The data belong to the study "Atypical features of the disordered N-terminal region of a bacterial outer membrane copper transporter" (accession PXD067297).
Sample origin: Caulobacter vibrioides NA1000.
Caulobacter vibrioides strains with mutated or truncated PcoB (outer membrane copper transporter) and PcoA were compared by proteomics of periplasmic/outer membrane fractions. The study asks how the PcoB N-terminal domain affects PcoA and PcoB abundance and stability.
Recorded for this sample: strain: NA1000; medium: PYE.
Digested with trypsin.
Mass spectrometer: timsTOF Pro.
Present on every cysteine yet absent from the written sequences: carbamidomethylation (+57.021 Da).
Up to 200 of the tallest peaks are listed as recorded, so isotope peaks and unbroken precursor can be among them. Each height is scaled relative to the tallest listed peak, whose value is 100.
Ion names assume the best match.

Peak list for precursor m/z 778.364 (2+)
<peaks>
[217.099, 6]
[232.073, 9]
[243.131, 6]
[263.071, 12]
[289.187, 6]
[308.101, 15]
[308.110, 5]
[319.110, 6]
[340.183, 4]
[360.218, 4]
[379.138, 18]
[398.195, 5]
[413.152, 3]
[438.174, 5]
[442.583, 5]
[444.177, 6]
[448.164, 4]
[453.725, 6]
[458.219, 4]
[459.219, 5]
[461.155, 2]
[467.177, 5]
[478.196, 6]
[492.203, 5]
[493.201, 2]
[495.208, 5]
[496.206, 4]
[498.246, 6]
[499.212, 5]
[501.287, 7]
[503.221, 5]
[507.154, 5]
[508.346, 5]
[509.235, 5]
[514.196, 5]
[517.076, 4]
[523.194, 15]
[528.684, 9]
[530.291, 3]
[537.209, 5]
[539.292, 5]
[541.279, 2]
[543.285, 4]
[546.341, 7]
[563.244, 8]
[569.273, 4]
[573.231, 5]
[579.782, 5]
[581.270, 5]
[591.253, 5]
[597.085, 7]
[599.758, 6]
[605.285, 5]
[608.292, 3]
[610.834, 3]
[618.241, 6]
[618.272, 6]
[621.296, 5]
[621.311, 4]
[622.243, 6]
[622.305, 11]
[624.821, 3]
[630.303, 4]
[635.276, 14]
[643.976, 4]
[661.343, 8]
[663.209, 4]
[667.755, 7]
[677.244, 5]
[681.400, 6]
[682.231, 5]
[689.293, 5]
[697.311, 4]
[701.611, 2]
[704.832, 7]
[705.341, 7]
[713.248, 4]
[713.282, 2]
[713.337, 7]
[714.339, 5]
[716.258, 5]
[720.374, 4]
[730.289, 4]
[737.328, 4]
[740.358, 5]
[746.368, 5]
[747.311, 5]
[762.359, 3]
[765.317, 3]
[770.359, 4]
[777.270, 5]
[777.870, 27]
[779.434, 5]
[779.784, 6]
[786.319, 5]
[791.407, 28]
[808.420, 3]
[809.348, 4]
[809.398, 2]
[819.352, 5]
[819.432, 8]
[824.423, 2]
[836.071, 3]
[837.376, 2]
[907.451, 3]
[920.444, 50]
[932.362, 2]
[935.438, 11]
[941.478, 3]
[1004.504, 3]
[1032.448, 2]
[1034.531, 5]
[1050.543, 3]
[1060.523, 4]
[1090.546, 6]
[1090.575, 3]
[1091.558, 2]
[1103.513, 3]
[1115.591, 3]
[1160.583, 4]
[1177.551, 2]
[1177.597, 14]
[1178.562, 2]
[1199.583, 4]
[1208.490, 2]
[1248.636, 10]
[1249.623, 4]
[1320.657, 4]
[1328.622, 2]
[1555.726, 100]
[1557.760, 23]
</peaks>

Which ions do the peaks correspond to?
289.19,y3
360.22,y4
621.30,y6
720.37,y7
791.41,y8
920.44,y9
1090.55,y11
1177.60,y12
1248.64,y13
624.82,y13^2
704.83,y14^2
308.11,b2
379.14,b3
523.19,b5
765.32,b7
935.44,b9
1160.58,y12-NH3
448.16,b4-H2O
618.27,b6-H2O
747.31,b7-H2O
1032.45,b10-NH3
737.33,a7
746.37,precursor-CH4SO^2
1555.73,precursor
319.11,int CAS
1091.56,y11+i

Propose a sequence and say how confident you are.
FCASGLEAVNM(ox)AAAK (99%)

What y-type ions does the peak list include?
y3, y4, y6, y7, y8, y9, y11, y12, y13 and y14.

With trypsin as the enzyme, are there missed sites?
There are none.

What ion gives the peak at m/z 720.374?
That's y7 at m/z 720.374, in other words the last 7 residues (VNMAAAK), charge 1+.